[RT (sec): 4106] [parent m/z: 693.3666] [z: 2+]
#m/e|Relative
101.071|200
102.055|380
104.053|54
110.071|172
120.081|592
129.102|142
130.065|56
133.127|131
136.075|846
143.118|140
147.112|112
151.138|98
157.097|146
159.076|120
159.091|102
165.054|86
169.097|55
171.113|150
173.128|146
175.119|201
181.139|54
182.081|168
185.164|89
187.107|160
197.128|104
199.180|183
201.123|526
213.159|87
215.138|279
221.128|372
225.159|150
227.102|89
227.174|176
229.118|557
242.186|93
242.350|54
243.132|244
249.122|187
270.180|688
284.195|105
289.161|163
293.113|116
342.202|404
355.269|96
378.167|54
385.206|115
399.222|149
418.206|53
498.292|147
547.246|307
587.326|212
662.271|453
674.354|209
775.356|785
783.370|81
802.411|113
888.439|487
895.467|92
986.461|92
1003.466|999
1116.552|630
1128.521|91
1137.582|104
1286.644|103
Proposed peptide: VGILDILDEENR
Probability: 0.99
Close rivals: none found
Chemical formula: C59H100N16O22; Calculated mass: 1384.7198 Da; Precursor error: -0.8 ppm; From protein: Unconventional myosin-VI (MYO6, Q9UM54); Protein's organism: Homo sapiens; Measured neutral mass: 1384.719 Da
Labelled peaks: 102.055 (immonium E), 129.102 (a2), 157.097 (b2), 175.119 (y1), 242.186 (a3), 270.180 (b3), 284.195 (internal GIL), 289.161 (y2), 342.202 (internal ILD), 399.222 (internal GILD), 418.206 (y3), 498.292 (b5), 547.246 (y4), 662.271 (y5), 775.356 (y6), 888.439 (y7), 1003.466 (y8), 1116.552 (y9), 1286.644 (y11)

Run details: Taxon: Homo sapiens. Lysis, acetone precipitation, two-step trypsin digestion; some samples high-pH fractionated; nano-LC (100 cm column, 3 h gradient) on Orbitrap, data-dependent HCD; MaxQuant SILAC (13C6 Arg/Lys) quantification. Experimental condition: strain: HCA2-hTert; material: primary fibroblasts; genotype: ATG5 knockout; treatment: heavy SILAC labeling (13C6 Arg, 13C6 Lys); time: 4 days of labeling; medium: SILAC MEM with 15% dialyzed FBS; setting: confluent quiescent culture; fraction: 3. Fragment ions were generated by HCD.